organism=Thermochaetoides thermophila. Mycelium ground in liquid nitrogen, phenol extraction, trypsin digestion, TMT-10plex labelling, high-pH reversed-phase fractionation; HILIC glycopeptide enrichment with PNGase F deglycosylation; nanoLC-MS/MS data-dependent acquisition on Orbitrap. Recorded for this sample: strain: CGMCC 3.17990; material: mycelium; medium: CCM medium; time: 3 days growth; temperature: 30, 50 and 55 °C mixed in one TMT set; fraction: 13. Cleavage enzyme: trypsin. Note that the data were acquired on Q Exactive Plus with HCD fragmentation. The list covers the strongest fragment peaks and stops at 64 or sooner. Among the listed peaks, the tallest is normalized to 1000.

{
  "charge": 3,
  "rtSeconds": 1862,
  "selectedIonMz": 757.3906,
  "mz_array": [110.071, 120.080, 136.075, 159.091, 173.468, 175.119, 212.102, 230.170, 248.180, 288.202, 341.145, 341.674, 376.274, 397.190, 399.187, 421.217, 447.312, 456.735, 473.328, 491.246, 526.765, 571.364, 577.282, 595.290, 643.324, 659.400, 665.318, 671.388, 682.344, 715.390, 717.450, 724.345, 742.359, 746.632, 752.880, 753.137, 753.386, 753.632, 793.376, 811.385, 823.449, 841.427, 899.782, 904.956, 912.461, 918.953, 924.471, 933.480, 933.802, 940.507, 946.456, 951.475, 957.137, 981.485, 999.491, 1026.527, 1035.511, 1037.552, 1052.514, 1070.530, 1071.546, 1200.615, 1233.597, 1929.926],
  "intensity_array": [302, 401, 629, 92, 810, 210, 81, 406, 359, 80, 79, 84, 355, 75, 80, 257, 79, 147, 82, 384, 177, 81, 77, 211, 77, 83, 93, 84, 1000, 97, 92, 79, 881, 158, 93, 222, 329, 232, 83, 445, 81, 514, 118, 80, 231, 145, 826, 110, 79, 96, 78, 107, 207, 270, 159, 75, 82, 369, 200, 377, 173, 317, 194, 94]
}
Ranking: {"[+229.1629]-DYSFVASAYLLEPC[+57.0215]HLR": "90%"}
PTMs: a TMT 6/10/11-plex tag on the N-terminus and carbamidomethylation on C14
Chemical formula: C101[13C]4H157N24[15N]O29S
Monoisotopic mass: 2269.1404 Da
Matched intensity: 58%
Backbone bonds with an ion: 12 of 16
Protein: Indoleamine 2,3-dioxygenase-like protein (CTHT_0051700, G0SDG5)
Neutral mass: 2269.150 Da
Order not shown by the fragments: D1-S3, P13-H15
Annotation: y5 at 682.344, b4 at 742.359, y7 at 924.471, immonium Y at 136.075, b5 at 841.427, y6 at 811.385, intact tag at 230.170, immonium F at 120.080, b8 at 1070.530, y8 at 1037.552, y9 at 1200.615, immonium H at 110.071, b7-H2O at 981.485, b6 at 912.461, b3 at 595.290, y1 at 175.119, b8-H2O at 1052.514, b9 at 1233.597, b7 at 999.491, y5-NH3 at 665.318, y5++ at 341.674, y6-H2O at 793.376, y2 at 288.202, b4-H2O at 724.345, b3-H2O at 577.282, y6-H2O++ at 397.190